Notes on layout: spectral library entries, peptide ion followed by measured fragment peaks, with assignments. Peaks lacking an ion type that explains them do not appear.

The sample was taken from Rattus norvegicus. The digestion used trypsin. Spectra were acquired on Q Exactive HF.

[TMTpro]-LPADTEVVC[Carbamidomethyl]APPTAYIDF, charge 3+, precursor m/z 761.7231
120.081   270 immonium F
136.076   351 immonium Y
166.086   216 y1+
169.097   43 internal PA
181.097   21 internal PT-H2O
195.113   27 internal PP
199.108   25 internal PT
201.123   38 internal EV-CO
207.113   21 internal AY-CO
213.087   42 internal TE-H2O
229.118   69 internal EV
231.097   51 internal TE
235.108   95 internal AY
278.150   127 internal PPT-H2O
281.113   205 y2+
284.124   45 internal PAD
296.160   150 internal PPT
305.214   36 whole tag
367.197   249 internal APPT
390.303   45 a1+
392.181   28 internal YID
418.298   559 b1+
433.208   50 internal PTAY
514.214   46 internal PADTE
530.261   289 internal PPTAY
586.388   188 b3+
613.282   25 internal PADTEV
643.344   138 internal PPTAYI
661.319   23 internal PTAYID
701.415   481 b4+
774.467   30 a5+
784.452   441 b5-H2O+
802.463   335 b5+
903.510   50 a6+
913.494   455 b6-H2O+
923.450   274 y8+
931.505   999 b6+
1002.578   48 a7+
1012.563   50 b7-H2O+
1030.574   523 b7+
1129.643   257 b8+
1261.678   35 a9+
1289.673   158 b9+
1332.711   21 a10+
1360.710   263 b10+
How sure: very high, 99%

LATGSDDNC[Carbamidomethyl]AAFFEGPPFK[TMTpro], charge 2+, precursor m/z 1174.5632
120.081   29 immonium F
155.081   19 internal GP
157.133   16 a2+
185.128   25 b2+
275.081   21 internal NC[Carbamidomethyl]
286.176   15 b3+
303.112   20 internal C[Carbamidomethyl]AA
305.214   35 whole tag
346.118   20 internal NC[Carbamidomethyl]A
361.134   40 internal TGSD
417.155   18 internal NC[Carbamidomethyl]AA
451.320   265 y1+
527.244   18 b6-H2O+
545.256   15 b6+
598.388   60 y2+
642.273   26 b7-H2O+
660.284   18 b7+
695.441   319 y3+
756.318   21 b8-H2O+
757.302   21 b8-NH3+
774.325   30 b8+
792.493   999 y4+
849.515   925 y5+
916.344   20 b9-H2O+
917.336   27 b9-NH3+
934.356   37 b9+
960.547   123 y6-H2O+
978.557   281 y6+
987.385   20 b10-H2O+
988.373   25 b10-NH3+
1005.397   29 b10+
1058.418   37 b11-H2O+
1076.432   24 b11+
1107.614   16 y7-H2O+
1125.626   383 y7+
1205.484   15 b12-H2O+
1254.685   25 y8-H2O+
1272.695   267 y8+
1325.721   18 y9-H2O+
1343.732   169 y9+
1414.769   80 y10+
1574.803   25 y11+
How sure: very high, 99%

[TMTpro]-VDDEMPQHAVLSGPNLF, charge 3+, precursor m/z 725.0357
110.071   352 immonium H
120.081   156 immonium F
155.081   34 internal GP
166.086   65 y1+
184.108   23 internal PN-CO
209.103   38 internal HA
212.103   139 internal PN
226.118   54 internal PQ
269.124   56 internal GPN
279.170   42 y2+
305.214   76 whole tag
308.172   26 internal HAV
325.187   23 internal PNL
356.157   24 internal SGPN
363.177   34 internal PQH
404.283   54 b1+
434.217   38 internal PQHA
473.239   33 y4-NH3+
519.309   50 b2+
530.260   22 y5-NH3+
533.283   52 internal PQHAV
619.793   18 b8-H2O++
634.336   151 b3+
646.368   28 internal PQHAVL
735.383   29 a4+
763.379   339 b4+
866.424   48 a5+
894.419   504 b5+
991.472   19 b6+
1091.536   50 a7+
1119.531   392 b7+
1228.594   241 a8+
1239.567   28 b8-NH3+
1256.589   571 b8+
1299.631   100 a9+
1309.607   50 b9-H2O+
1327.626   999 b9+
1398.702   104 a10+
1408.674   36 b10-H2O+
1426.695   717 b10+
1511.781   35 a11+
1521.764   19 b11-H2O+
1539.779   251 b11+
1608.800   151 b12-H2O+
1626.808   58 b12+
1665.822   176 b13-H2O+
1683.832   121 b13+
1866.932   32 a15+
1894.928   105 b15+
How sure: very high, 99%

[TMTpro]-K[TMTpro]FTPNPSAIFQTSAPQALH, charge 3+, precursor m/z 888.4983
110.071   340 immonium H
120.081   164 immonium F
156.077   672 y1+
226.119   202 y4-NH3++
269.161   166 y2+
276.135   71 internal FQ
297.156   319 internal APQ
305.215   216 whole tag
340.198   144 y3+
410.240   158 internal PQAL
442.796   68 b2++
565.309   465 y5+
636.346   82 y6+
723.379   77 y7+
737.517   85 b1+
824.426   111 y8+
884.585   79 b2+
935.459   78 y9-NH3+
957.638   86 a3+
985.634   503 b3+
1099.554   175 y10+
1168.734   83 a5+
1196.729   813 b5+
1352.818   84 a7+
1380.815   441 b7+
1423.857   135 a8+
1433.840   381 b8-H2O+
1451.851   999 b8+
1467.766   94 y14+
1536.942   78 a9+
1564.935   889 b9+
1712.004   316 b10+
1840.062   213 b11+
1941.112   85 b12+
2081.170   146 b14-H2O+
How sure: very high, 99%